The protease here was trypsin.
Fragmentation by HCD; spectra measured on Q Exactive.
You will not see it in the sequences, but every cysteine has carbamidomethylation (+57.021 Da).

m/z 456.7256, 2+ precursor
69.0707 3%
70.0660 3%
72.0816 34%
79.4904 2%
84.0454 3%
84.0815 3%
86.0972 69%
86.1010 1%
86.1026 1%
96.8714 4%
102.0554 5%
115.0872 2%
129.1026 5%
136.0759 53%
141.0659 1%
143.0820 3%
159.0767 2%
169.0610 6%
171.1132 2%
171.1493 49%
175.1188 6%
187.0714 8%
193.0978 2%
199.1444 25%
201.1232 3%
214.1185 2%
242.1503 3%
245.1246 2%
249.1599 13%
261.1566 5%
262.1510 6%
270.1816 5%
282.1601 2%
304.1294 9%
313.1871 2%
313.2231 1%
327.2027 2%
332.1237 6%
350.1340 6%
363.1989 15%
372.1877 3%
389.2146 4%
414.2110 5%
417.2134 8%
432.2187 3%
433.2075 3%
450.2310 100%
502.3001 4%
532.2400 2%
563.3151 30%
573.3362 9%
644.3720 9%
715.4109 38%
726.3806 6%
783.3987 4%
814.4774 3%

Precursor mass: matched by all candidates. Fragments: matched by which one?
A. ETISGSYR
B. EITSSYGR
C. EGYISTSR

C, which is EGYISTSR. Matching b and y ions: 2 for A, 2 for B and 10 for C.

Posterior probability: 99%
Fragment ions: y1 (175.1188) | y2 (262.1510) | y3 (363.1989) | y4 (450.2310) | y5 (563.3151) | y5++ (282.1601) | y6 (726.3806) | y7 (783.3987) | b2 (187.0714) | b3 (350.1340) | y2-NH3 (245.1246) | y4-H2O (432.2187) | y4-NH3 (433.2075) | b2-H2O (169.0610) | b3-H2O (332.1237) | b5-H2O (532.2400) | a1 (102.0554) | a2 (159.0767) | int IS (201.1232) | imm E-H2O (84.0454) | imm L/I (86.0972) | imm Y (136.0759)
Probable co-eluting peptide: VVAAALQNK [z=2] - b2 (199.1444) | y2 (261.1566) | b3 (270.1816) | y3 (389.2146) | y4 (502.3001) | y5 (573.3362) | y6 (644.3720) | y7 (715.4109) | y8 (814.4774)